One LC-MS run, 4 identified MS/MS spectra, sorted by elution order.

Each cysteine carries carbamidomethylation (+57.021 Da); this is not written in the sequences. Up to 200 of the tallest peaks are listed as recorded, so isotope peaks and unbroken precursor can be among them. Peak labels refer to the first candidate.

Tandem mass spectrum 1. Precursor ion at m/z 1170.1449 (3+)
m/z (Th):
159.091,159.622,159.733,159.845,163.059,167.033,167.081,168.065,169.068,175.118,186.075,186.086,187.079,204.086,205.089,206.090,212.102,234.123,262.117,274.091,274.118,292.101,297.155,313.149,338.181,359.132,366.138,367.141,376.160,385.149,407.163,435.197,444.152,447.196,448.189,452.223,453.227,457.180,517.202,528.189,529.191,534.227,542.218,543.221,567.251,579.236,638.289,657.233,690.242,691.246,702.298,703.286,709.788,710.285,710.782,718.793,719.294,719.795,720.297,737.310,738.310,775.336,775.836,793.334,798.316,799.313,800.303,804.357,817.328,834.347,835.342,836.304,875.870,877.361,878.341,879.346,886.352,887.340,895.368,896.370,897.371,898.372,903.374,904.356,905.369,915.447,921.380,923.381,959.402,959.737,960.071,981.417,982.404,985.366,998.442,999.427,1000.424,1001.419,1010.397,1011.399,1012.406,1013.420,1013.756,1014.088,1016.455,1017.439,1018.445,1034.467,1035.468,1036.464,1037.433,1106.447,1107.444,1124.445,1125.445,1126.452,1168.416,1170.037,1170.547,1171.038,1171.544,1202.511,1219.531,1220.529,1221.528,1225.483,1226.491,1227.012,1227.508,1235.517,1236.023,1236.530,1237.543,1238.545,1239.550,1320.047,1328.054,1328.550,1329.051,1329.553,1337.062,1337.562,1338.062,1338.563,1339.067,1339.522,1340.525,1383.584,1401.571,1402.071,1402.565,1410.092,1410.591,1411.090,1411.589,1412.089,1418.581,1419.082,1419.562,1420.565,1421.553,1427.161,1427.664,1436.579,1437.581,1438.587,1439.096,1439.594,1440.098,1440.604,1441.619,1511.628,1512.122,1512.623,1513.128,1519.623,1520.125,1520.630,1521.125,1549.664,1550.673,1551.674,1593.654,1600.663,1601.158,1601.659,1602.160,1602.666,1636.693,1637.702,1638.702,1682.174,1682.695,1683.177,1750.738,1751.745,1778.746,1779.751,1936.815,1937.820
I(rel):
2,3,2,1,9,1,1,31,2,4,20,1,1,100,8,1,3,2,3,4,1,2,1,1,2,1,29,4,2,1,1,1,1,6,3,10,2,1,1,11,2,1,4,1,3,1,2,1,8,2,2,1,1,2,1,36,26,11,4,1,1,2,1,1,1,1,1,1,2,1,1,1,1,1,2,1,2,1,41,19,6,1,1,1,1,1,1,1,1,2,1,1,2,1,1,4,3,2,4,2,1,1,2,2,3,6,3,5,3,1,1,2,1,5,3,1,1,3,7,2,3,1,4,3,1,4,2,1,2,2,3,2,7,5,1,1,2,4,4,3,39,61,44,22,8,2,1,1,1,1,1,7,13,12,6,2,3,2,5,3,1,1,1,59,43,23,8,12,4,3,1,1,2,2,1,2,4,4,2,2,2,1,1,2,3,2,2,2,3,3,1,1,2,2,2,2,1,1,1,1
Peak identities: 175.118 -> y1 +R, 338.181 -> y2 +Y, 452.223 -> y3 +N, 567.251 -> y4 +D, 638.289 -> y5 +A, 798.316 -> y6 +C, 895.368 -> y7 +P, 448.189 -> y7^2, 1010.397 -> y8 +D, 1124.445 -> y9 +N, 1225.483 -> y10 +T, 1339.522 -> y11 +N, 1436.579 -> y12 +P, 718.793 -> y12^2, 1549.664 -> y13 +I, 775.336 -> y13^2, 1636.693 -> y14 +S, 1750.738 -> y15 +N, 1936.815 -> y16 +W, 262.117 -> b2 +NF, 376.160 -> b3 +N, 447.196 -> b4 +A, 534.227 -> b5 +S, 834.347 -> b7 +WN, 921.380 -> b8 +S, 1034.467 -> b9 +I, 877.361 -> y7-H2O, 878.341 -> y7-NH3, 1418.581 -> y12-H2O, 1419.562 -> y12-NH3, 710.285 -> y12-NH3^2, 359.132 -> b3-NH3, 517.202 -> b5-NH3, 702.298 -> b6-H2O, 703.286 -> b6-NH3, 817.328 -> b7-NH3, 903.374 -> b8-H2O, 904.356 -> b8-NH3, 1016.455 -> b9-H2O, 1017.439 -> b9-NH3, 234.123 -> a2, 168.065 -> HexNAc-2H2O oxonium, 186.075 -> HexNAc-H2O oxonium, 204.086 -> HexNAc oxonium, 366.138 -> HexHexNAc oxonium, 528.189 -> Hex2HexNAc oxonium, 1013.420 -> Y3^3, 1235.517 -> Y0^2, 1337.062 -> Y1^2, 1410.092 -> Y1+Fuc^2, 1511.628 -> Y2+Fuc^2, 1519.623 -> Y3^2, 1600.663 -> Y4^2, 186.086 -> internal NA, 212.102 -> internal PN, 274.118 -> internal SW, 313.149 -> internal PNT, 444.152 -> internal DPCA, 542.218 -> internal PNTND, 159.091 -> imm. W, 169.068 -> HexNAc-2H2O oxonium 13C, 187.079 -> HexNAc-H2O oxonium 13C, 205.089 -> HexNAc oxonium 13C, 206.090 -> HexNAc oxonium 13C2, 367.141 -> HexHexNAc oxonium 13C, 453.227 -> y3 13C, 529.191 -> Hex2HexNAc oxonium 13C, 543.221 -> internal PNTND 13C, 710.782 -> y12-NH3^2 13C, 719.294 -> y12^2 13C, 719.795 -> y12^2 13C2, 720.297 -> y12^2 13C3, 775.836 -> y13^2 13C, 799.313 -> y6 13C, 879.346 -> y7-NH3 13C, 896.370 -> y7 13C, 897.371 -> y7 13C2, 898.372 -> y7 13C3, 1011.399 -> y8 13C, 1012.406 -> y8 13C2, 1013.756 -> Y3^3 13C, 1014.088 -> Y3^3 13C2, 1018.445 -> b9-NH3 13C, 1035.468 -> b9 13C, 1036.464 -> b9 13C2, 1125.445 -> y9 13C, 1126.452 -> y9 13C2, 1226.491 -> y10 13C, 1236.023 -> Y0^2 13C, 1236.530 -> Y0^2 13C2, 1337.562 -> Y1^2 13C, 1338.062 -> Y1^2 13C2, 1338.563 -> Y1^2 13C3, 1340.525 -> y11 13C, 1410.591 -> Y1+Fuc^2 13C, 1411.090 -> Y1+Fuc^2 13C2, 1411.589 -> Y1+Fuc^2 13C3, 1420.565 -> y12-NH3 13C, 1437.581 -> y12 13C, 1438.587 -> y12 13C2, 1439.594 -> y12 13C3, 1512.122 -> Y2+Fuc^2 13C, 1512.623 -> Y2+Fuc^2 13C2, 1513.128 -> Y2+Fuc^2 13C3, 1520.125 -> Y3^2 13C, 1520.630 -> Y3^2 13C2, 1521.125 -> Y3^2 13C3, 1550.673 -> y13 13C, 1551.674 -> y13 13C2, 1601.158 -> Y4^2 13C, 1601.659 -> Y4^2 13C2, 1602.160 -> Y4^2 13C3, 1637.702 -> y14 13C, 1638.702 -> y14 13C2, 1751.745 -> y15 13C, 1937.820 -> y16 13C
Candidate sequences:
#1 NFNASWNSIPNTNDPCADNYR plus an N-glycan near 1038 Da; its composition is open, 90%

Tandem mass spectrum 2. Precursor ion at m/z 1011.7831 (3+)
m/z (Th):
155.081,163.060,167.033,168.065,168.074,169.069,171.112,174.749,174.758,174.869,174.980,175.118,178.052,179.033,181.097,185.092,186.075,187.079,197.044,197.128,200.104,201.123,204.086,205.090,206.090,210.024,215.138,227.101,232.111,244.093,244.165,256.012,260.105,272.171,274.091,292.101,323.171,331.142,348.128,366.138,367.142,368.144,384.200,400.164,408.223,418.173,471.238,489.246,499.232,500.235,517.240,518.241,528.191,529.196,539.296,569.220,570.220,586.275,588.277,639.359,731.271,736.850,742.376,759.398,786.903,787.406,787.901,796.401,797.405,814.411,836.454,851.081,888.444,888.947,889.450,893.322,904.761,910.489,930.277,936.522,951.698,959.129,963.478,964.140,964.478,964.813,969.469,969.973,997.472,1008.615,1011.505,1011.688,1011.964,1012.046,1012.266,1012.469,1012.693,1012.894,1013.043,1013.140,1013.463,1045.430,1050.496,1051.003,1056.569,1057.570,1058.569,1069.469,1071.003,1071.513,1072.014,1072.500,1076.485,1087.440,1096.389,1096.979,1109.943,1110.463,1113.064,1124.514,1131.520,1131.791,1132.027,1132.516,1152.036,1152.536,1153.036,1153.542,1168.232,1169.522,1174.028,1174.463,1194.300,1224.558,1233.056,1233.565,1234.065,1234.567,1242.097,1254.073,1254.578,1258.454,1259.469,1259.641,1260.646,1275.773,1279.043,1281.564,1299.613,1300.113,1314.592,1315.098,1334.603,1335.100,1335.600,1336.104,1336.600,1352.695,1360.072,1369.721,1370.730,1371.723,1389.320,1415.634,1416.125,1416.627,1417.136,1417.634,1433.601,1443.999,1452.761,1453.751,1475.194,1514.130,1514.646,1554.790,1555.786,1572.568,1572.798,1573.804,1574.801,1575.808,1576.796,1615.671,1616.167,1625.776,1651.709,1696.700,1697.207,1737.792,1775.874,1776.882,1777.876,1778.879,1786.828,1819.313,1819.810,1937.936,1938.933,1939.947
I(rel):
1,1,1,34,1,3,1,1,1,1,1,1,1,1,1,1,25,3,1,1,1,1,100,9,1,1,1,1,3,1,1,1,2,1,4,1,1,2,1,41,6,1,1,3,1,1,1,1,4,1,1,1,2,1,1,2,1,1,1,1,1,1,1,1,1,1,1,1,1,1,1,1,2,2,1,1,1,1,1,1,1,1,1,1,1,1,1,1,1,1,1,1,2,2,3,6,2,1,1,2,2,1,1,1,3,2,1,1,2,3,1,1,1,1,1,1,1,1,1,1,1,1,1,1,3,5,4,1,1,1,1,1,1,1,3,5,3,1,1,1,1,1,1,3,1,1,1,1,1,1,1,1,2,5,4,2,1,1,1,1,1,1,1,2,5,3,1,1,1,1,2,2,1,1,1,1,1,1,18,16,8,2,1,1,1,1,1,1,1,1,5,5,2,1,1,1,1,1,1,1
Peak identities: 175.118 -> y1 +R, 260.105 -> b2 +CV, 331.142 -> b3 +A, 418.173 -> b4 +S, 517.240 -> b5 +V, 814.411 -> b8 +PSI, 400.164 -> b4-H2O, 499.232 -> b5-H2O, 232.111 -> a2, 489.246 -> a5, 168.065 -> HexNAc-2H2O oxonium, 186.075 -> HexNAc-H2O oxonium, 204.086 -> HexNAc oxonium, 366.138 -> HexHexNAc oxonium, 528.191 -> Hex2HexNAc oxonium, 786.903 -> Y1^2, 888.444 -> Y2^2, 1050.496 -> Y4^2, 1572.798 -> Y1, 1775.874 -> Y2, 1937.936 -> Y3, 155.081 -> internal PG, 171.112 -> internal VA, 185.092 -> internal PS, 197.128 -> internal VP, 201.123 -> internal SI, 169.069 -> HexNAc-2H2O oxonium 13C, 187.079 -> HexNAc-H2O oxonium 13C, 205.090 -> HexNAc oxonium 13C, 206.090 -> HexNAc oxonium 13C2, 367.142 -> HexHexNAc oxonium 13C, 368.144 -> HexHexNAc oxonium 13C2, 500.235 -> b5-H2O 13C, 518.241 -> b5 13C, 529.196 -> Hex2HexNAc oxonium 13C, 787.406 -> Y1^2 13C, 787.901 -> Y1^2 13C2, 888.947 -> Y2^2 13C, 889.450 -> Y2^2 13C2, 1051.003 -> Y4^2 13C, 1573.804 -> Y1 13C, 1574.801 -> Y1 13C2, 1575.808 -> Y1 13C3, 1776.882 -> Y2 13C, 1777.876 -> Y2 13C2, 1778.879 -> Y2 13C3, 1938.933 -> Y3 13C, 1939.947 -> Y3 13C2
Candidate sequences:
#1 CVASVPSIPGLNR carrying about 1664 Da of N-glycan of unsettled composition, 90%

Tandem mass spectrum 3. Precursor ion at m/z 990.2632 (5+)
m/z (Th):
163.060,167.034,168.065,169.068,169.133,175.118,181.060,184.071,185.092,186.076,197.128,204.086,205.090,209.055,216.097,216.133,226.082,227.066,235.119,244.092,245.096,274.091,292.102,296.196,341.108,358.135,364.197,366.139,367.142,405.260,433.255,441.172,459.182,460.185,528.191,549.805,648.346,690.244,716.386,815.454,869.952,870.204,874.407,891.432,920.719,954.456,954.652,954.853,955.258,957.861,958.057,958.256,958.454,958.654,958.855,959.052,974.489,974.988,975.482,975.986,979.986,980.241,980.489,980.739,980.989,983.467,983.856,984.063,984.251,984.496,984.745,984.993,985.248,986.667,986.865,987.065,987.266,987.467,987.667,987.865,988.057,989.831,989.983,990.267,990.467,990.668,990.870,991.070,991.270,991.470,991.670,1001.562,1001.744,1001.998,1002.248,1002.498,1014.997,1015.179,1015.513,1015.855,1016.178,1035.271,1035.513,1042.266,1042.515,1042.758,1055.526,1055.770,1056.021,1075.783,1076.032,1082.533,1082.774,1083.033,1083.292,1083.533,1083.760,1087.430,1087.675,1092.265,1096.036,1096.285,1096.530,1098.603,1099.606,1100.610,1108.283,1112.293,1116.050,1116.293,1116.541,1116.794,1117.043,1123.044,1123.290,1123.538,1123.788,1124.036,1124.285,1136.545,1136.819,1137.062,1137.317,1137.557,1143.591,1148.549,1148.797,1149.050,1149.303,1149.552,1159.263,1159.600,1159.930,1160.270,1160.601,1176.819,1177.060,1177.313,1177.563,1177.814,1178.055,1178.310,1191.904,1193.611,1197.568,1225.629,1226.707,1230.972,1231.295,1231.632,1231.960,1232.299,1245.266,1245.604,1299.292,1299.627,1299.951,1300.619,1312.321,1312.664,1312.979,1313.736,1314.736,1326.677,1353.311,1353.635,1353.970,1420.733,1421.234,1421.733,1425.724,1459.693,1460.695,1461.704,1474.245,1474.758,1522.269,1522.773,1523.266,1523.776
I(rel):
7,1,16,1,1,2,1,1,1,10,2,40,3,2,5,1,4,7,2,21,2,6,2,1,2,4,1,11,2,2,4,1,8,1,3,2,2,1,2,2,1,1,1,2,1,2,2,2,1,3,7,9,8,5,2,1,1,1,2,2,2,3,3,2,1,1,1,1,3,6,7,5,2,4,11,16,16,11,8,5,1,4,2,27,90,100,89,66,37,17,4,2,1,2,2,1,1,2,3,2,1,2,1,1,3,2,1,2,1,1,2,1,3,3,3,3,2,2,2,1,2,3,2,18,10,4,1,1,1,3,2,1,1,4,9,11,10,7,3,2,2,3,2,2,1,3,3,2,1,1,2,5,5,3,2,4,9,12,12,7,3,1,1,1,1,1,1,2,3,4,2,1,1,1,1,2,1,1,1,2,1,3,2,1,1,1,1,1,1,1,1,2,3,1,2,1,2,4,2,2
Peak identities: 175.118 -> y1 +R, 716.386 -> y5, 815.454 -> y6 +V, 1001.562 -> y8 +SV, 1098.603 -> y9 +P, 549.805 -> y9^2, 1226.707 -> y10 +K, 1313.736 -> y11 +S, 244.092 -> b2 +DQ, 358.135 -> b3 +N, 459.182 -> b4 +T, 891.432 -> b8, 1096.036 -> b22^2, 226.082 -> b2-H2O, 227.066 -> b2-NH3, 341.108 -> b3-NH3, 216.097 -> a2, 168.065 -> HexNAc-2H2O oxonium, 186.076 -> HexNAc-H2O oxonium, 204.086 -> HexNAc oxonium, 366.139 -> HexHexNAc oxonium, 528.191 -> Hex2HexNAc oxonium, 984.251 -> Y1^4, 1116.050 -> Y4^4, 990.267 -> precursor^5, 296.196 -> internal PVV, 433.255 -> internal PVVH, 169.068 -> HexNAc-2H2O oxonium 13C, 205.090 -> HexNAc oxonium 13C, 245.096 -> b2 13C, 367.142 -> HexHexNAc oxonium 13C, 460.185 -> b4 13C, 984.496 -> Y1^4 13C, 984.745 -> Y1^4 13C2, 984.993 -> Y1^4 13C3, 990.467 -> precursor^5 13C, 990.668 -> precursor^5 13C2, 990.870 -> precursor^5 13C3, 1096.530 -> b22^2 13C, 1099.606 -> y9 13C, 1100.610 -> y9 13C2, 1116.293 -> Y4^4 13C, 1116.541 -> Y4^4 13C2, 1116.794 -> Y4^4 13C3, 1314.736 -> y11 13C
Candidate sequences:
#1 DQNTPVVHPPPTPGSCGHGGVVNISKPSVVQLNWR carrying about 1216 Da of N-glycan of unsettled composition, 90%

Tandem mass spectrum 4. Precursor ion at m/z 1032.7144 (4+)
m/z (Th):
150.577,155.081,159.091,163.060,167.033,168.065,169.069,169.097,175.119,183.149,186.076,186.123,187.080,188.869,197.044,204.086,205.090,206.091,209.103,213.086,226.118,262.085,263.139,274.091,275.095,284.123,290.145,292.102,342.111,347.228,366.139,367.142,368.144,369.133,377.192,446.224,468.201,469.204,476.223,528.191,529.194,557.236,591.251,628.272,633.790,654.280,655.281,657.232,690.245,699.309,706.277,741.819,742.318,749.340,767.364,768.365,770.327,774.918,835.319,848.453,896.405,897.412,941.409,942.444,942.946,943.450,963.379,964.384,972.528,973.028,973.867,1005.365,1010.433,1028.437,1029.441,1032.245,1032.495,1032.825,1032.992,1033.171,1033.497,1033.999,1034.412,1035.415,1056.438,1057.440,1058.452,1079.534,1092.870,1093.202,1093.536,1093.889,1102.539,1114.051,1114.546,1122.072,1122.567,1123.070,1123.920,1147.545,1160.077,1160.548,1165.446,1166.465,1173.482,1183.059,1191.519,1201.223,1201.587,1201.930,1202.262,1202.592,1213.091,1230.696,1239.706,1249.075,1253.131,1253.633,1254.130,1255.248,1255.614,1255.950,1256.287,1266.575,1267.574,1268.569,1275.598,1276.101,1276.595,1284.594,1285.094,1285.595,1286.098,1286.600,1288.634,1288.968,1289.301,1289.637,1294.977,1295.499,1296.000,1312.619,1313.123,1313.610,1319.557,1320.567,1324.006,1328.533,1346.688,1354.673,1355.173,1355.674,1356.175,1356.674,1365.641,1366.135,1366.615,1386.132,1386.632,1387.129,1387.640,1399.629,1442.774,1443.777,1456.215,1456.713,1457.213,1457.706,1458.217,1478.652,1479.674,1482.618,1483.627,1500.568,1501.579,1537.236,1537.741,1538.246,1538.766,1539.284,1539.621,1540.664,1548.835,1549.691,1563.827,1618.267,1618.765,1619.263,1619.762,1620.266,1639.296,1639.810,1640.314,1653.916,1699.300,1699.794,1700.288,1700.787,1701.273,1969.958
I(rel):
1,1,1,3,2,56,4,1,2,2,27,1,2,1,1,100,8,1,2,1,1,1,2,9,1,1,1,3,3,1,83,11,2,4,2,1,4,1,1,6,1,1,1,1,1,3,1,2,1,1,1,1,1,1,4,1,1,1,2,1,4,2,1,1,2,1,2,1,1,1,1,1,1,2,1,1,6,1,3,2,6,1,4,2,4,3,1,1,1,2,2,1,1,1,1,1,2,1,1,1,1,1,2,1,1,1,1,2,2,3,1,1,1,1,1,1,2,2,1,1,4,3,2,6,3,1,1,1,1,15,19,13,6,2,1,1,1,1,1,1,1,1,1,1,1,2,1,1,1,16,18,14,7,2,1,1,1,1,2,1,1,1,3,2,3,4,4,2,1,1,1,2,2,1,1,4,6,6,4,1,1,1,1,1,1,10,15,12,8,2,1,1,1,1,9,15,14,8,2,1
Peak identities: 209.103 -> b2 +AH, 369.133 -> b3 +C, 468.201 -> b4 +V, 654.280 -> b5 +W, 767.364 -> b6 +L, 896.405 -> b7 +E, 1056.438 -> b8 +C, 1266.575 -> b10 +PI, 1478.652 -> b12 +PD, 1028.437 -> a8, 168.065 -> HexNAc-2H2O oxonium, 186.076 -> HexNAc-H2O oxonium, 204.086 -> HexNAc oxonium, 366.139 -> HexHexNAc oxonium, 528.191 -> Hex2HexNAc oxonium, 1253.131 -> Y0^2, 1354.673 -> Y1^2, 1456.215 -> Y2^2, 1537.236 -> Y3^2, 1618.267 -> Y4^2, 1699.300 -> Y5^2, 169.097 -> internal AP, 213.086 -> internal PD, 284.123 -> internal PDA, 159.091 -> imm. W, 169.069 -> HexNAc-2H2O oxonium 13C, 187.080 -> HexNAc-H2O oxonium 13C, 205.090 -> HexNAc oxonium 13C, 206.091 -> HexNAc oxonium 13C2, 367.142 -> HexHexNAc oxonium 13C, 368.144 -> HexHexNAc oxonium 13C2, 469.204 -> b4 13C, 529.194 -> Hex2HexNAc oxonium 13C, 655.281 -> b5 13C, 768.365 -> b6 13C, 897.412 -> b7 13C, 1029.441 -> a8 13C, 1057.440 -> b8 13C, 1058.452 -> b8 13C2, 1253.633 -> Y0^2 13C, 1254.130 -> Y0^2 13C2, 1267.574 -> b10 13C, 1268.569 -> b10 13C2, 1355.173 -> Y1^2 13C, 1355.674 -> Y1^2 13C2, 1356.175 -> Y1^2 13C3, 1456.713 -> Y2^2 13C, 1457.213 -> Y2^2 13C2, 1457.706 -> Y2^2 13C3, 1537.741 -> Y3^2 13C, 1538.246 -> Y3^2 13C2, 1618.765 -> Y4^2 13C, 1619.263 -> Y4^2 13C2, 1619.762 -> Y4^2 13C3, 1699.794 -> Y5^2 13C, 1700.288 -> Y5^2 13C2, 1700.787 -> Y5^2 13C3
Candidate sequences:
#1 AHCVWLECPIPDAPVVTNVTVK carrying about 1623 Da of N-glycan of unsettled composition, 90%

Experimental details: Protease: trypsin. Fragmentation used: HCD.